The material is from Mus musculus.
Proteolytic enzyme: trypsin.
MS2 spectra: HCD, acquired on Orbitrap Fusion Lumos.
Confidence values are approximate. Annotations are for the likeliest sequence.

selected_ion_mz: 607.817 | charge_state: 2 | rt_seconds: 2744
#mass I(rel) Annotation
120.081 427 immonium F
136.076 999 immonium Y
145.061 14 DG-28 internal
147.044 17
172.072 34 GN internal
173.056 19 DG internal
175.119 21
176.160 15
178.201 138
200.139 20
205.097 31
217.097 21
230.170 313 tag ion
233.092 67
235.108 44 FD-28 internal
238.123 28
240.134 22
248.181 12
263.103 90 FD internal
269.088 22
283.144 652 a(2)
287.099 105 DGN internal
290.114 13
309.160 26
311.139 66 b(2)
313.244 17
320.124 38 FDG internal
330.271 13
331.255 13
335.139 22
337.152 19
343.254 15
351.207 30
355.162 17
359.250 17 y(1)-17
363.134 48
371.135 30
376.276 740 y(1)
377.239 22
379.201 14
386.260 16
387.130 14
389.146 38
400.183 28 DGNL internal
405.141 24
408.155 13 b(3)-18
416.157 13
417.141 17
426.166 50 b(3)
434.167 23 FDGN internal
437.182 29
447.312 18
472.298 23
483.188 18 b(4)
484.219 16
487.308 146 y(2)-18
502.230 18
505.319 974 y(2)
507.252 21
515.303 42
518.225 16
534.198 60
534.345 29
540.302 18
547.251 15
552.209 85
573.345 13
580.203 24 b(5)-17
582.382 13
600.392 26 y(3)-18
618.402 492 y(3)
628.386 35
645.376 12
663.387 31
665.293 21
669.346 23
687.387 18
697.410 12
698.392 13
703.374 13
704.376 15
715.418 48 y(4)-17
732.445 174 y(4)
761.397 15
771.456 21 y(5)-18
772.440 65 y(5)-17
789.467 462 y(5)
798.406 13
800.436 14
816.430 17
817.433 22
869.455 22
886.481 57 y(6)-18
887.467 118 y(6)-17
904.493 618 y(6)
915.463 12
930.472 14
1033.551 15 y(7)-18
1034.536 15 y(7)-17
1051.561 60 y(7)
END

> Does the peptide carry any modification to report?
Yes, the peptide is modified: a TMT 6/10/11-plex tag on K8.

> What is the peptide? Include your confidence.
YFDGNLEK[+229.1629]
P(correct): 99%

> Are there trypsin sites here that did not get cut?
There are none.

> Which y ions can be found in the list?
y1, y2, y3, y4, y5, y6 and y7.

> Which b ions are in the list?
b2, b3 and b4.

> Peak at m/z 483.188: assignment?
Ion: b(4). m/z: 483.188. Corresponds to the first 4 residues (YFDG), charge 1+.